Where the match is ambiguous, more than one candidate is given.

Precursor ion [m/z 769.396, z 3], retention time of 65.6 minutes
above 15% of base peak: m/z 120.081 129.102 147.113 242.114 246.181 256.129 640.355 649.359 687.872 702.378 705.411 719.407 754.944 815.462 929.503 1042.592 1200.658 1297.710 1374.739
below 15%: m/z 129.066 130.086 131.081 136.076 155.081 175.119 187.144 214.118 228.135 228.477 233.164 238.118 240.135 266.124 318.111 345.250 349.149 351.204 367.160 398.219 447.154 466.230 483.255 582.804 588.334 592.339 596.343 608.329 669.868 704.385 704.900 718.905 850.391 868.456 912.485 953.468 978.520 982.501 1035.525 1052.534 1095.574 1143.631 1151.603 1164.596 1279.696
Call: (ac)-SGMEATVTIPIWQNKPHGAAR
Confidence in the match: 0.90
Chemical formula: C101H160N30O30S
Calculated mass: 2305.1637 Da
Source protein: Mitochondrial fission regulator 1-like (MTFR1L, Q9H019)
Location: 2-22
Organism: Homo sapiens
Neutral mass: 2305.166 Da
Residues whose order the peaks leave open: S1-M3, A5-I9, P10-I11, Q13-K15, P16-A20
Fragment ions:
  175.12 y1 +R
  608.33 y6
  978.52 y9 +QNK
  1164.60 y10 +W
  582.80 y10++
  1374.74 y12 +PI
  687.87 y12++
  318.11 b3 +(ac)-SGM
  447.15 b4 +E

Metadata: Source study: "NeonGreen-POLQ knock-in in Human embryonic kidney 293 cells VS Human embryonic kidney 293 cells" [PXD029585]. The sample material stems from Homo sapiens. Sample conditions: strain: HEK-293T; material: nuclear extract; extract: mNeonGreen-Trap immunoprecipitation. Enzyme used for proteolysis: trypsin. The instrument in this experiment was Orbitrap Exploris 480; ions were fragmented by HCD.